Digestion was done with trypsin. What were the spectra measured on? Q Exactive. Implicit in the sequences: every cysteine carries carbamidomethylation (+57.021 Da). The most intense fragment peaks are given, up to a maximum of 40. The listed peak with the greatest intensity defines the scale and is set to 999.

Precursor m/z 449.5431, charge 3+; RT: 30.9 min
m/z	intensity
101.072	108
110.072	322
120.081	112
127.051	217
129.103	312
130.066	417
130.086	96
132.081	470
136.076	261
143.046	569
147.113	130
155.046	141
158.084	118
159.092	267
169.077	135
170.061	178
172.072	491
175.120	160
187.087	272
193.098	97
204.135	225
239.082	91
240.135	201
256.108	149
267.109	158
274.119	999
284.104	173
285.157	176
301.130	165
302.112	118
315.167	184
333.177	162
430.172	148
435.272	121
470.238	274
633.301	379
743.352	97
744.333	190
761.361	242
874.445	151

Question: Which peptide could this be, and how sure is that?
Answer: DWGNLQYHEGK
Confidence: 0.99

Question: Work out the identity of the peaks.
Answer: 147.113 y1+; 204.135 y2+; 333.177 y3+; 470.238 y4+; 633.301 y5+; 761.361 y6+; 874.445 y7+; 302.112 b2+; 129.103 y1-H2O+; 130.086 y1-NH3+; 315.167 y3-H2O+; 743.352 y6-H2O+; 744.333 y6-NH3+; 284.104 b2-H2O+; 274.119 a2+; 172.072 int. GN; 267.109 int. HE; 285.157 int. GNL; 301.130 int. YH; 430.172 int. YHE; 101.072 imm(Q); 110.072 imm(H); 136.076 imm(Y); 159.092 imm(W)

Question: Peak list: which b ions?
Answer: b2.